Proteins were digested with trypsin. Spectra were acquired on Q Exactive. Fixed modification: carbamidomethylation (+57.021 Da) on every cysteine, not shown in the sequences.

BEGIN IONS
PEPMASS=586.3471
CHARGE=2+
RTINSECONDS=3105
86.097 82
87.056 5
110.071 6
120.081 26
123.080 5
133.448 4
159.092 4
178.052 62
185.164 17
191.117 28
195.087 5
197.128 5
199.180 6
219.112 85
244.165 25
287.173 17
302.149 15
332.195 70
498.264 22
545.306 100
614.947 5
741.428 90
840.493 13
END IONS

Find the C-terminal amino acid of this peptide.
Lysine (K)

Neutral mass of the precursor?
The neutral mass is 1170.680 Da, from (m/z − 1.00728) × 2.

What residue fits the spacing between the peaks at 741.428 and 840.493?
The residue matching the gap of 99.065 is valine (V), residue mass 99.068.

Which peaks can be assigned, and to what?
- y2+, 244.165
- y5+, 545.306
- y7+, 741.428
- y8+, 840.493
- b2+, 219.112
- b3+, 332.195
- a2+, 191.117
- int VP, 197.128
- int PGF, 302.149
- immonium L/I, 86.097
- immonium F, 120.081

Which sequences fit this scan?
FALVPVPGFPK [very strong, 99%]

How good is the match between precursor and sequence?
We calculate m/z 586.3473, so the error is -0.4 ppm.